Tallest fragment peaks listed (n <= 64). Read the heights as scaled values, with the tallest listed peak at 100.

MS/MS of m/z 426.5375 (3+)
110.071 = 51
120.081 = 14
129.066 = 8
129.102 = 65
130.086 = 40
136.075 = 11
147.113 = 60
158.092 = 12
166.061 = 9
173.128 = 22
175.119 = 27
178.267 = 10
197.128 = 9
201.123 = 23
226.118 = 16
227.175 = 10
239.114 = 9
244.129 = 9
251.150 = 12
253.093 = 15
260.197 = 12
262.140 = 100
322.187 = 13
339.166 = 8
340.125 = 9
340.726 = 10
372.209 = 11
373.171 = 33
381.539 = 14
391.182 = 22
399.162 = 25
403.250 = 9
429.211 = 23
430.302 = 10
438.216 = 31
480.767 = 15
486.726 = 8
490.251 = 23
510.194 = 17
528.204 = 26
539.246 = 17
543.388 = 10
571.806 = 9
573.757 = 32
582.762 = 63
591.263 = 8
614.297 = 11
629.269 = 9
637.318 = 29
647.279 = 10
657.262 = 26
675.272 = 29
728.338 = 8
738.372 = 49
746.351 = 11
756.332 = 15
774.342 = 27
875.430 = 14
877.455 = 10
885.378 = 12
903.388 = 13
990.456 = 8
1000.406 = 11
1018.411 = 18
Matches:
1) ISSDHTFVEDK 0.99
Modifications: none
Theoretical neutral mass: 1276.5935 Da
Precursor mass error: -2.2 ppm
Intensity explained: 59%
Cleavages seen: 10 of 10
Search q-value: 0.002
Termini: one end was not made by the enzyme
Order taken from the database: none
Annotation:
110.071 = 51 [imm H]
120.081 = 14 [imm F]
129.066 = 8 [unknown]
129.102 = 65 [y1-H2O]
130.086 = 40 [y1-NH3]
136.075 = 11 [unknown]
147.113 = 60 [y1]
158.092 = 12 [unknown]
166.061 = 9 [unknown]
173.128 = 22 [a2]
175.119 = 27 [unknown]
178.267 = 10 [unknown]
197.128 = 9 [unknown]
201.123 = 23 [b2]
226.118 = 16 [unknown]
227.175 = 10 [unknown]
239.114 = 9 [int. HT]
244.129 = 9 [y2-H2O]
251.150 = 12 [unknown]
253.093 = 15 [int. DH]
260.197 = 12 [unknown]
262.140 = 100 [y2]
322.187 = 13 [unknown]
339.166 = 8 [unknown]
340.125 = 9 [int. SDH]
340.726 = 10 [unknown]
372.209 = 11 [unknown]
373.171 = 33 [y3-H2O]
381.539 = 14 [unknown]
391.182 = 22 [y3]
399.162 = 25 [unknown]
403.250 = 9 [unknown]
429.211 = 23 [y7-H2O(2+)]
430.302 = 10 [unknown]
438.216 = 31 [y7(2+)]
480.767 = 15 [unknown]
486.726 = 8 [y8-H2O(2+)]
490.251 = 23 [y4]
510.194 = 17 [unknown]
528.204 = 26 [unknown]
539.246 = 17 [y9(2+)]
543.388 = 10 [unknown]
571.806 = 9 [unknown]
573.757 = 32 [y10-H2O(2+)]
582.762 = 63 [y10(2+)]
591.263 = 8 [unknown]
614.297 = 11 [unknown]
629.269 = 9 [unknown]
637.318 = 29 [y5]
647.279 = 10 [unknown]
657.262 = 26 [unknown]
675.272 = 29 [unknown]
728.338 = 8 [unknown]
738.372 = 49 [y6]
746.351 = 11 [unknown]
756.332 = 15 [unknown]
774.342 = 27 [unknown]
875.430 = 14 [y7]
877.455 = 10 [unknown]
885.378 = 12 [unknown]
903.388 = 13 [unknown]
990.456 = 8 [y8]
1000.406 = 11 [unknown]
1018.411 = 18 [unknown]

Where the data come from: The sample was obtained from Saccharomyces cerevisiae. Purified proteins crosslinked with BS3 (or EDC/NHS), resolved by SDS-PAGE, bands reduced, alkylated, digested with GluC plus trypsin or trypsin only; EASY-Spray 50 cm C18 nanoLC, Orbitrap Fusion Lumos, high/high MS and MS2 in Orbitrap. Digestion of the proteins employed trypsin. Measured on Orbitrap Fusion Lumos.